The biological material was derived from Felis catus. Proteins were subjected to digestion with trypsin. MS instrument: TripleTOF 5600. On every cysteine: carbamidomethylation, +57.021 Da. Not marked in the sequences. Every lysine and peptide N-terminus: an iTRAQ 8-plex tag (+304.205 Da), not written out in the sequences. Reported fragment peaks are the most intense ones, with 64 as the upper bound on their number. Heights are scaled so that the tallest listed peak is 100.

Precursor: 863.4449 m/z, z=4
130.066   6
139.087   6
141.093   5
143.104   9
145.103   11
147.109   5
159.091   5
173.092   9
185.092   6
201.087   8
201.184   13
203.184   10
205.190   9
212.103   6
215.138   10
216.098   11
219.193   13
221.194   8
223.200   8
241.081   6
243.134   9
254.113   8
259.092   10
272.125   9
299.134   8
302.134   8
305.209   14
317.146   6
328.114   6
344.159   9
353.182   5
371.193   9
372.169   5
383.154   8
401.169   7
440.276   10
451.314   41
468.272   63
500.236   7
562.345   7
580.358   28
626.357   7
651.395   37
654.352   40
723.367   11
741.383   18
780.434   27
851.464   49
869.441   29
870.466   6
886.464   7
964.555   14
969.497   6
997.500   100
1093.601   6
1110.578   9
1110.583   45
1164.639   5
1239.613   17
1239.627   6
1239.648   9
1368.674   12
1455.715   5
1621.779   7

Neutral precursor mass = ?
The m/z less the proton mass (1.00728), all multiplied by 4, is 3449.750 Da.

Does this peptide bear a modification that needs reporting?
No modifications to list.

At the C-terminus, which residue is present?
The residue is lysine (K).

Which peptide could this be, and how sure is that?
YWSQQIEESTTVITSQTAEIAEAEK [99%]

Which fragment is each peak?
159.091 -> Imm-W; 173.092 -> int TA; 201.087 -> int AE; 215.138 -> int IT; 216.098 -> int SQ; 241.081 -> int EE-H2O; 243.134 -> int IE; 254.113 -> int AEA-H2O; 259.092 -> int EE; 272.125 -> int AEA; 299.134 -> int TSQ-H2O; 302.134 -> int TAE; 305.209 -> whole tag; 317.146 -> int TSQ; 353.182 -> int QIE-H2O; 371.193 -> int QIE; 440.276 -> a1; 451.314 -> y1; 468.272 -> b1; 500.236 -> int QIEE; 562.345 -> y2-H2O; 580.358 -> y2; 626.357 -> a2; 651.395 -> y3; 654.352 -> b2; 723.367 -> b3-H2O; 741.383 -> b3; 780.434 -> y4; 851.464 -> y5; 869.441 -> b4; 964.555 -> y6; 997.500 -> b5; 1093.601 -> y7; 1110.583 -> b6; 1164.639 -> y8; 1239.627 -> b7; 1368.674 -> b8

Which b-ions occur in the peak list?
b1, b2, b3, b4, b5, b6, b7 and b8.

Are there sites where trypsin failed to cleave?
No site was missed.

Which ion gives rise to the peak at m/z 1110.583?
The annotation at m/z 1110.583 is b6, which stands for the first 6 residues (YWSQQI), charge 1+.